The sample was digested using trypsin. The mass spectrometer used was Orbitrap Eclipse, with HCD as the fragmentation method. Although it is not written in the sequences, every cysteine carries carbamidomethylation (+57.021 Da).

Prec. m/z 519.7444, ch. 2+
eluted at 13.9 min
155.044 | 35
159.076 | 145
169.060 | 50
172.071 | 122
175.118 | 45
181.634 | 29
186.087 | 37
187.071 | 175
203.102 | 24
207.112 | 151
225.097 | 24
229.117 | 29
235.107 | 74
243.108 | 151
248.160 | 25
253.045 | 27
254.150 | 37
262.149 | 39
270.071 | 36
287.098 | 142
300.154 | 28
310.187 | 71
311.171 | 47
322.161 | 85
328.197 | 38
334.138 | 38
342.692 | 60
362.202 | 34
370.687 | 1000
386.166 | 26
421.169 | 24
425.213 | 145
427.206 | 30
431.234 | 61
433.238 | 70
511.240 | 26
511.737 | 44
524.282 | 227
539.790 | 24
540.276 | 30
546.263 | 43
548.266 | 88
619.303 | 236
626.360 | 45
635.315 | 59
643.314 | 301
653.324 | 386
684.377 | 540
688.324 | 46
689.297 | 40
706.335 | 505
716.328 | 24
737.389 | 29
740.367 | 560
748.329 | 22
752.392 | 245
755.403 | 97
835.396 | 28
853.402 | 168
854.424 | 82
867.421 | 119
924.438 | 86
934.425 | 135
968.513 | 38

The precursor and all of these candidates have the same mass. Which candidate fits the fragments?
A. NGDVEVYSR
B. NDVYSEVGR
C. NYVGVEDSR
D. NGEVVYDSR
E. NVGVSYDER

(A)
The matched b and y ions number 11 for A, 2 for B, 3 for C, 5 for D and 2 for E.

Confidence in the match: almost certain
Peak assignments: y5 = 653.32, y6 = 752.39, y4 = 524.28, y3 = 425.21, b3 = 287.10, b2 = 172.07, y7 = 867.42, y8 = 924.44, y5-H2O = 635.32, y1 = 175.12, y2 = 262.15, b3-NH3 = 270.07, b2-NH3 = 155.04, b4 = 386.17
Apparently also in the isolation window: EGIPPDQQR/2 at m/z 520.26, with b2 = 187.07, b3 = 300.15, y3 = 431.23, y4 = 546.26, y5 = 643.31, y6 = 740.37